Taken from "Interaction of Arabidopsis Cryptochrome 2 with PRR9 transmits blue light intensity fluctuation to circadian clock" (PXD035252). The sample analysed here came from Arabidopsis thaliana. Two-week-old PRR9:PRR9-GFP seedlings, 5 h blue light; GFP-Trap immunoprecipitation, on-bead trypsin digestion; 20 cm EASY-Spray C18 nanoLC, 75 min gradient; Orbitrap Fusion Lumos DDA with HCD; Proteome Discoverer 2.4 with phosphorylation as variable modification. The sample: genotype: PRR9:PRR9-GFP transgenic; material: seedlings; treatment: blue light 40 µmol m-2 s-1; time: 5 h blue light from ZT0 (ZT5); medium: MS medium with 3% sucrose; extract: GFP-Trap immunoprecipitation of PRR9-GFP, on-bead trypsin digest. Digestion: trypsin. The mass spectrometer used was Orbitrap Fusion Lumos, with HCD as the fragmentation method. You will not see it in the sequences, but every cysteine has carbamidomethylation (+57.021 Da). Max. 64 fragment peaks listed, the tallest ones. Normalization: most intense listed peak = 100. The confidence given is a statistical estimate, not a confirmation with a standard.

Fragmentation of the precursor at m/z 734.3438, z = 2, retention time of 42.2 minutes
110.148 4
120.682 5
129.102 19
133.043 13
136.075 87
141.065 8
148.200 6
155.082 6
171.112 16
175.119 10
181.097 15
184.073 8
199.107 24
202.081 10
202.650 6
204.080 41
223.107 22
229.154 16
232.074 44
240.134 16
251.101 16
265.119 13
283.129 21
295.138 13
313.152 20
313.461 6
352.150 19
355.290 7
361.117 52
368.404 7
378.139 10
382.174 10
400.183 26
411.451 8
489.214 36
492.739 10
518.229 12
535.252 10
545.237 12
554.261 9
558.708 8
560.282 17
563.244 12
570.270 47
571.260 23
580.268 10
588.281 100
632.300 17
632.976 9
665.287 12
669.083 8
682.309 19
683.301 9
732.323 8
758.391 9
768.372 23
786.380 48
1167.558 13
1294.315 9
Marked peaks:
- 283.129: y2 +YT
- 682.309: y6
- 232.074: b2 +CA
- 361.117: b3 +E
- 489.214: b4 +K
- 588.281: b5 +V
- 786.380: b7 +PT
- 492.739: b9^2+ +PT
- 265.119: y2-H2O
- 352.150: y3-H2O
- 665.287: y6-NH3
- 570.270: b5-H2O
- 571.260: b5-NH3
- 768.372: b7-H2O
- 1167.558: b11-H2O
- 133.043: a1
- 204.080: a2
- 758.391: a7
- 171.112: internal PT-CO
- 181.097: internal PT-H2O
- 184.073: internal NS-H2O
- 199.107: internal PT
- 202.081: internal NS
- 223.107: internal SY-CO
- 251.101: internal SY
- 295.138: internal PTN-H2O
- 313.152: internal PTN
- 400.183: internal PTNS
- 563.244: internal PTNSY
- 136.075: immonium Y
Ranking: {"CAEKVPTPTNSYT": "99%"}
Modified residues: only the fixed ones; Theoretical neutral mass: 1466.6711 Da; Error: +1.3 ppm; Neutral mass: 1466.673 Da; Termini: one end was not made by the enzyme; Residues whose order the peaks leave open: C1-A2, P6-T7, P8-T9, N10-S11, Y12-T13